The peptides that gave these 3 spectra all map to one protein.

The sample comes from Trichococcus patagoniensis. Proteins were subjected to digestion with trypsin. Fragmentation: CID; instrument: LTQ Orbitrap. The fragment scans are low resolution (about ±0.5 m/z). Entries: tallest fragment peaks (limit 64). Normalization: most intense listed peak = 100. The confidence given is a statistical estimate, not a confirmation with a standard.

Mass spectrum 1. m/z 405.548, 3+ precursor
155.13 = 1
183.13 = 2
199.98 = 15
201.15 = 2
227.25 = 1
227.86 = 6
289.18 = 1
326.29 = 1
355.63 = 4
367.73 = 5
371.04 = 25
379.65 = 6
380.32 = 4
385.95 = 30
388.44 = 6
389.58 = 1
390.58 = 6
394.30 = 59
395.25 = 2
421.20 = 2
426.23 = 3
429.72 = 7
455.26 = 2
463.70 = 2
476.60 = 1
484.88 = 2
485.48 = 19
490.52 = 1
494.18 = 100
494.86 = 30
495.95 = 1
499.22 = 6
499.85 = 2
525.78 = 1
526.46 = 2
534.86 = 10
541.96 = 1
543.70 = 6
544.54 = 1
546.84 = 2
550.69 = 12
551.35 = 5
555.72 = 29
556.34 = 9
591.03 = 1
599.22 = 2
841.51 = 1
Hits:
  NIERFEHAAK (99%)
Identified fragments: 199.98 [a2 or y2-18], 367.73 [y9^3], 426.23 [y4], 429.72 [y7^2], 485.48 [y8-18^2], 494.18 [y8^2], 499.22 [b8^2], 534.86 [b9^2], 550.69 [y9^2]

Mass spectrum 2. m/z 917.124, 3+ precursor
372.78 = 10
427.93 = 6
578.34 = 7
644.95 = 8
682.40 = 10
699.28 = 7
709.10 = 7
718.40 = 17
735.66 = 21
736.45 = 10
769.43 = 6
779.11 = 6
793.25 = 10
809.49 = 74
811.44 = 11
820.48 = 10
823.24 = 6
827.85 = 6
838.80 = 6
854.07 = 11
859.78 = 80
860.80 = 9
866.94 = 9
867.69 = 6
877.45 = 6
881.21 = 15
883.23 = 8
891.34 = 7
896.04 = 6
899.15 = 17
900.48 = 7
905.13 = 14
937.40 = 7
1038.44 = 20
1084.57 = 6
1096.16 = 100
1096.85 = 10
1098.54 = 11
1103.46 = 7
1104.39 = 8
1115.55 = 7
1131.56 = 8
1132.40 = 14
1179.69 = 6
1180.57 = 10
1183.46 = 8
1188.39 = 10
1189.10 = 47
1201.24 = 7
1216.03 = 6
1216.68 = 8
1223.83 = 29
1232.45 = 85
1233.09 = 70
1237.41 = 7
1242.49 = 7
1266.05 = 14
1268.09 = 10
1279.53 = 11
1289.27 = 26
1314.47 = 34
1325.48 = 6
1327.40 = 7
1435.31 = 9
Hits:
  TALSWDNQTDFRPLVEADEVIMAK (99%)
Identified fragments: 578.34 [y15^3], 718.40 [b12^2], 735.66 [y13^2], 793.25 [y20^3], 809.49 [y14^2], 823.24 [b14^2], 859.78 [y22^3], 866.94 [y15^2], 899.15 [b8-17], 937.40 [b16^2], 1038.44 [y18^2], 1096.16 [y19^2], 1104.39 [y10], 1132.40 [b10], 1189.10 [y20^2], 1201.24 [b21^2], 1232.45 [y21^2], 1279.53 [b11], 1289.27 [y22^2], 1314.47 [y12], 1435.31 [b12]

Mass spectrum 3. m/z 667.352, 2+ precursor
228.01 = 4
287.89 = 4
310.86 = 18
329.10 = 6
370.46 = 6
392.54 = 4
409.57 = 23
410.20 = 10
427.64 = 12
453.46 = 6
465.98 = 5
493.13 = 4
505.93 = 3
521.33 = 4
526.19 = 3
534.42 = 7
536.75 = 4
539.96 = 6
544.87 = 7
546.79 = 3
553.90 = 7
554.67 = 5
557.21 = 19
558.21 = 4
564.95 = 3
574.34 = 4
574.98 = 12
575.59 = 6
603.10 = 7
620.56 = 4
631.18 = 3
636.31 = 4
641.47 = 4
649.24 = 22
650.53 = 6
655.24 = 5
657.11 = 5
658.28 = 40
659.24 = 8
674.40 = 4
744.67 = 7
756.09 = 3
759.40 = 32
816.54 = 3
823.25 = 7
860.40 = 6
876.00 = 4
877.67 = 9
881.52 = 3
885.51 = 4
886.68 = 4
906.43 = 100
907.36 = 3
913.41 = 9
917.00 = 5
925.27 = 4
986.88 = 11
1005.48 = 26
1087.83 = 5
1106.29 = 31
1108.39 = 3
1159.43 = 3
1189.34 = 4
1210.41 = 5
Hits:
  NLTVFPENMLR (99%)
Identified fragments: 228.01 [b2], 329.10 [b3], 410.20 [b4-18], 553.90 [y9^2], 557.21 [b5-18], 655.24 [b6-17], 658.28 [parent-18^2], 759.40 [y6], 906.43 [y7], 907.36 [y7 iso1], 1005.48 [y8], 1106.29 [y9], 1159.43 [b10]

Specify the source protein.
Adenylosuccinate lyase (C8U37_11340, A0A2T5IIG7).

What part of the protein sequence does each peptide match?
NIERFEHAAK (164-173), NLTVFPENMLR (333-343), TALSWDNQTDFRPLVEADEVIMAK (379-402).

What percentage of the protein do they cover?
45 of its 432 residues (10%).